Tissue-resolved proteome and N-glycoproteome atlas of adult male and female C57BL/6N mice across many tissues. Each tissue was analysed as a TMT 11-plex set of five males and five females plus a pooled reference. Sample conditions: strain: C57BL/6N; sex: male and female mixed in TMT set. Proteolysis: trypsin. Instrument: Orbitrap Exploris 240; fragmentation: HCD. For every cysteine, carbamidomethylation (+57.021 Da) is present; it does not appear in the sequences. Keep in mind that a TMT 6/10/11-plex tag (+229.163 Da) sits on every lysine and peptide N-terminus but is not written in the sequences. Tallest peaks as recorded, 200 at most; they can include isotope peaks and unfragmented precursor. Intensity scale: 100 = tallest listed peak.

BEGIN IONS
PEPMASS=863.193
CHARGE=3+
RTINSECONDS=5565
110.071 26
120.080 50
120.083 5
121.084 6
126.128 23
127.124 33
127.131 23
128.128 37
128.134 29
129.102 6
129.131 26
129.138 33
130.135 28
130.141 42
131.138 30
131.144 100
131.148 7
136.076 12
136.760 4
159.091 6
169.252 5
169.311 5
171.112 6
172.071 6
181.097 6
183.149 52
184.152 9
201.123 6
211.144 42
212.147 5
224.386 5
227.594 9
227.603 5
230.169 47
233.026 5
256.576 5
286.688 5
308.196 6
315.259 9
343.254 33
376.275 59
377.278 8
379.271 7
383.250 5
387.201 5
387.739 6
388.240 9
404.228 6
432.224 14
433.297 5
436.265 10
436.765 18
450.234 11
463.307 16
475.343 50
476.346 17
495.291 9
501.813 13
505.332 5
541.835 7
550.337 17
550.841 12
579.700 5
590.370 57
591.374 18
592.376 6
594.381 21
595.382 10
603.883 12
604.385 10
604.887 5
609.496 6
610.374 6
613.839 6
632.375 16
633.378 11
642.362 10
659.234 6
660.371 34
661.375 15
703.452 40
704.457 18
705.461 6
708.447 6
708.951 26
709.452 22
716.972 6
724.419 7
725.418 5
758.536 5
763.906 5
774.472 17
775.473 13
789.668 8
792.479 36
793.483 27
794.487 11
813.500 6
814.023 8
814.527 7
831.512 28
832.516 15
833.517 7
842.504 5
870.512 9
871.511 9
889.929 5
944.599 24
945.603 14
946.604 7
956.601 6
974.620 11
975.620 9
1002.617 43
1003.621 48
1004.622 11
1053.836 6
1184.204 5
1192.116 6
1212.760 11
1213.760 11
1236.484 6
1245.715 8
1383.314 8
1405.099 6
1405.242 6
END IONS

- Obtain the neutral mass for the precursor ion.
  2586.557 Da [(m/z − 1.00728) × 3].

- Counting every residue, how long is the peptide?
  20 residues long.

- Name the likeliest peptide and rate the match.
  LPPGPTPLPIIGNFLQIDVK (99%)

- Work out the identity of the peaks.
  131.144 tag reporter, 376.275 y1, 590.370 y3, 183.149 internal PL-CO, 475.343 y2, 120.080 imm. F, 1003.621 b8 iso1, 230.169 intact tag, 1002.617 b8, 211.144 internal PL, 130.141 tag reporter, 703.452 y4, 128.128 tag reporter, 792.479 b6, 127.124 tag reporter, 343.254 b1, 129.138 tag reporter, 131.138 tag reporter, 128.134 tag reporter, 130.135 tag reporter, 831.512 y5, 793.483 b6 iso1, 129.131 tag reporter, 944.599 y6, 127.131 tag reporter, 126.128 tag reporter, 594.381 b4, 591.374 y3 iso1, 704.457 y4 iso1, 476.346 y2 iso1, 774.472 b6-H2O, 832.516 y5 iso1, 432.224 internal IGNF, 945.603 y6 iso1, 775.473 b6-H2O iso1, 1212.760 b10, 1004.622 b8 iso2, 450.234 internal PPGPT, 794.487 b6 iso2, 1213.760 b10 iso1, 974.620 a8, 595.382 b4 iso1, 642.362 internal PIIGNF, 315.259 a1, 184.152 internal PL-CO iso1, 495.291 internal PIIGN, 975.620 a8 iso1, 377.278 y1 iso1, 131.148 tag reporter, 946.604 y6 iso2, 833.517 y5 iso2, 121.084 imm. F iso1, 813.500 y5-H2O, 705.461 y4 iso2, 592.376 y3 iso2, 171.112 internal IG, 308.196 internal PLP, 172.071 internal GN, 212.147 internal PL iso1

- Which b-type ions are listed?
  b1, b4, b6, b8 and b10.

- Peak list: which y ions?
  y1, y2, y3, y4, y5 and y6.

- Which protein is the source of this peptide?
  Cytochrome P450 2C29 (Cyp2c29, Q64458), residues 29 to 48.